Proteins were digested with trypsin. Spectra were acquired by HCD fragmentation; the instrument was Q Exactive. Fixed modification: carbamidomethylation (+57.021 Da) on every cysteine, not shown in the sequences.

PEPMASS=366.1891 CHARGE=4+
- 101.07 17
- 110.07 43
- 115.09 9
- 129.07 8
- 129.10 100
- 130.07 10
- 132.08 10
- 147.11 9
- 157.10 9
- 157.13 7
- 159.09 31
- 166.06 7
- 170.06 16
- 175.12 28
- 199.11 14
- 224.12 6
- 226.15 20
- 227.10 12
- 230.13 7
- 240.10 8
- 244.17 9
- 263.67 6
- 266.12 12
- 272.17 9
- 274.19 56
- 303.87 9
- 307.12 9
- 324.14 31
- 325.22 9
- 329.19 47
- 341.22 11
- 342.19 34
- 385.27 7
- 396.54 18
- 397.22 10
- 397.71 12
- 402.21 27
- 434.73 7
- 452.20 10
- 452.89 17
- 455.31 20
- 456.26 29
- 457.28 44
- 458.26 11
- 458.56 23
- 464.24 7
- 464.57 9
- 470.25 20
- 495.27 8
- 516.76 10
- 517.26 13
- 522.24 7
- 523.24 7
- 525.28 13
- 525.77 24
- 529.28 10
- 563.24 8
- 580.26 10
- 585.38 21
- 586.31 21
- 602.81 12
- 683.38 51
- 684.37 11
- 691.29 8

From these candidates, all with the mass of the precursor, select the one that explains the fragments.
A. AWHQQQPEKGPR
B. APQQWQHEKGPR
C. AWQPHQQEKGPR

A = AWHQQQPEKGPR. The number of matched b and y ions is 10 for A, 5 for B and 7 for C.

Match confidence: near certain
Interpreted peaks: 175.12 (y1) | 272.17 (y2) | 329.19 (y3) | 683.38 (y6) | 342.19 (y6^2) | 470.25 (y8^2) | 602.81 (y10^2) | 402.21 (y10^3) | 464.24 (y11^3) | 523.24 (b4) | 397.22 (y7-18^2) | 397.71 (y7-17^2) | 525.28 (y9-18^2) | 525.77 (y9-17^2) | 230.13 (a2) | 452.20 (internal WHQ) | 522.24 (internal HQQQ) | 580.26 (internal WHQQ) | 101.07 (imm(Q)) | 110.07 (imm(H)) | 159.09 (imm(W)) | 464.57 (y11^3 M+1)